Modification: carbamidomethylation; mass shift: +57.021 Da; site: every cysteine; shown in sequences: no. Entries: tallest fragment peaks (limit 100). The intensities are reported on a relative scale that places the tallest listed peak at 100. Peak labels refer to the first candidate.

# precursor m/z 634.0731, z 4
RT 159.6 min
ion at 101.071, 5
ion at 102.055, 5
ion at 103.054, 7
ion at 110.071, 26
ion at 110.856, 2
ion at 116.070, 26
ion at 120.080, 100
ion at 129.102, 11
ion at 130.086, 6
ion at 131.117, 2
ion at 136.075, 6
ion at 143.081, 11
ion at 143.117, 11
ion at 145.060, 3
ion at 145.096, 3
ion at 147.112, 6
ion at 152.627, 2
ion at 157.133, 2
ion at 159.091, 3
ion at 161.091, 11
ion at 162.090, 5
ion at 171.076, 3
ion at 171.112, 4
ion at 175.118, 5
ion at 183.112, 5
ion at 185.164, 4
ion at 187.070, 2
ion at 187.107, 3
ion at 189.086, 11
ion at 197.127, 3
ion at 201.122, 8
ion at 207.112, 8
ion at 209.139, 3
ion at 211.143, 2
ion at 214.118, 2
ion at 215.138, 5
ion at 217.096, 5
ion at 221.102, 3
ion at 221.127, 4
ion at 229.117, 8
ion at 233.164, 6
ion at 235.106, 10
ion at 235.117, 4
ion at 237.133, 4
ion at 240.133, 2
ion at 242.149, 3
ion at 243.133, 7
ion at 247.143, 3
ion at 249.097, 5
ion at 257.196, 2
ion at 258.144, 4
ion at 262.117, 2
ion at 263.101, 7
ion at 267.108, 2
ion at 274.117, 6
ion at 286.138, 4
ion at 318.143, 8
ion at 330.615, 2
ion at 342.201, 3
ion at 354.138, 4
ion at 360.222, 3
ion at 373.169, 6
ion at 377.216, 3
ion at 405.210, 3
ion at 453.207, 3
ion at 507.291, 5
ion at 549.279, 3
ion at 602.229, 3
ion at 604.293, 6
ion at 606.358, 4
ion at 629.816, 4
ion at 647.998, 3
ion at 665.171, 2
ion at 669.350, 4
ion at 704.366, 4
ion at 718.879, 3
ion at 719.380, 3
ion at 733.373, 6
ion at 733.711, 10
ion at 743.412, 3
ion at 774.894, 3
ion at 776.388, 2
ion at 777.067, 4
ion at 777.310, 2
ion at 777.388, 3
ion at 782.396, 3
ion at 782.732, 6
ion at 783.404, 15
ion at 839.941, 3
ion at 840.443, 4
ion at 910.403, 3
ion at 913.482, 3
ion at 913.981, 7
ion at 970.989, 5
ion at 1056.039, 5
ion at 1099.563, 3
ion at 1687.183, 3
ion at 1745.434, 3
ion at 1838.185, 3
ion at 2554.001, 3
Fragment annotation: 147.112 y1, 360.222 y3, 507.291 y4, 606.358 y5, 743.412 y6, 669.350 y11^2, 718.879 y12^2, 783.404 y13^2, 839.941 y14^2, 913.482 y15^2, 970.989 y16^2, 1056.039 y18^2, 704.366 y18^3, 1099.563 y19^2, 733.373 y19^3, 782.396 y20^3, 189.086 b2, 129.102 y1-H2O, 130.086 y1-NH3, 604.293 y10-NH3^2, 774.894 y13-NH3^2, 171.076 b2-H2O, 318.143 b3-H2O, 161.091 a2, 629.816 precursor-NH3^4, 143.117 int GL-CO, 145.060 int SG, 171.112 int GL, 201.122 int LD-CO, 207.112 int FS-CO, 209.139 int HV-CO, 214.118 int NV, 215.138 int IE-CO, 217.096 int FS-H2O, 229.117 int LD, 235.106 int FS, 237.133 int HV, 240.133 int SGL-H2O, 242.149 int IQ, 243.133 int IE, 247.143 int VF, 249.097 int EH-H2O, 258.144 int SGL, 262.117 int FN, 263.101 int DF, 267.108 int EH, 286.138 int GLD, 342.201 int IEV, 354.138 int HSE, 373.169 int SGLD, 405.210 int FSGL, 453.207 int SEHV, 101.071 immonium Q, 102.055 immonium E, 110.071 immonium H, 120.080 immonium F, 719.380 y12^2 isotope, 733.711 y19^3 isotope, 782.732 y20^3 isotope, 840.443 y14^2 isotope
Match: STFSGLDFIEVIQHSEHVFNVK (0.99)
Modified residues: none; Formula: C116H173N29O35; Calculated monoisotopic mass: 2532.2649 Da; Mass error: -0.6 ppm; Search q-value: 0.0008; Observed mass: 2532.263 Da; Specificity: one end was not made by the enzyme

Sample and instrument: Sample origin: Brugia malayi. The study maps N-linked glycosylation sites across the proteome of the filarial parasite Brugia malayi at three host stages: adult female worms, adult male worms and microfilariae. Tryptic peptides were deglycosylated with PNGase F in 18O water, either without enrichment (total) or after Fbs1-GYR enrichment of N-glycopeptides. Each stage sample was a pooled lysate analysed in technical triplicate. Sample conditions: material: microfilariae; time: microfilariae; treatment: PNGase F deglycosylation in 18O water; extract: total tryptic peptides (no enrichment). Protein cleavage by trypsin. Spectra were recorded on Q Exactive using HCD fragmentation.